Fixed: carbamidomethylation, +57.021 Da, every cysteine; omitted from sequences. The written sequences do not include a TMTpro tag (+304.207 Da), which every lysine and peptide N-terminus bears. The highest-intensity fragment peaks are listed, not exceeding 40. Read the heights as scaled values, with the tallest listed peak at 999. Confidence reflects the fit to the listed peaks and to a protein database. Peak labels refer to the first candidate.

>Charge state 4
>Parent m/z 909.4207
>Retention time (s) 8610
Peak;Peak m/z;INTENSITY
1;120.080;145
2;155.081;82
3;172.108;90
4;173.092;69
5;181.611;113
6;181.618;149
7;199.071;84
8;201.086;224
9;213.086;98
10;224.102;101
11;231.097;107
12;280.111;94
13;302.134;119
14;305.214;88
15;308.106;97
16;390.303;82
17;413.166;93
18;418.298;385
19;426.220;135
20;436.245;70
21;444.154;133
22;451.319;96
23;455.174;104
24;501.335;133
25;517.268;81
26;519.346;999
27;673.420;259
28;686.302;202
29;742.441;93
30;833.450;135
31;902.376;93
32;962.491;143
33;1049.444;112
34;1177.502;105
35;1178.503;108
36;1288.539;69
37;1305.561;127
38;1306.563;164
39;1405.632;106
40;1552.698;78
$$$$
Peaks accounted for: 519.346 -> b2+, 418.298 -> b1+, 673.420 -> b4+, 201.086 -> int(EA), 686.302 -> y5+, 1306.563 -> y10+ isotope, 120.080 -> F immonium, 962.491 -> b6+, 426.220 -> y3+, 833.450 -> b5+, 501.335 -> b2-H2O+, 444.154 -> int(PGCE), 1305.561 -> y10+, 302.134 -> int(AET), 1049.444 -> y8+, 1178.503 -> y9+ isotope, 231.097 -> int(ET), 1177.502 -> y9+, 455.174 -> int(CFF), 213.086 -> int(ET-H2O), 308.106 -> int(CF), 280.111 -> int(CF-CO), 902.376 -> y7+, 305.214 -> tag ion, 155.081 -> int(PG), 390.303 -> a1+, 173.092 -> int(EA-CO), 1288.539 -> y10-NH3+
Match: LTPGCEAEAETEAICFFVQQFTDMEHNR
Confidence: fairly high
Close rivals: nothing close
Modifications: only the fixed ones
Calculated mass: 3633.6499 Da
Matched intensity: 80%
Bond coverage: 11 of 27
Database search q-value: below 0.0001
Protein: Fatty acid synthase (FASN, P49327)
Residues: 2355-2382
Species: Homo sapiens
Residues the ladder does not order: P3-G4, A7-V18, T22-D23, M24-E25, H26-R28

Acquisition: Sample origin: Homo sapiens. Sample details: strain: RPE1; material: cells; tmt mix: wild type and Cdh1 mutant, barasertib and untreated. Digestion was done with trypsin. Fragmentation: HCD; instrument: Orbitrap Eclipse.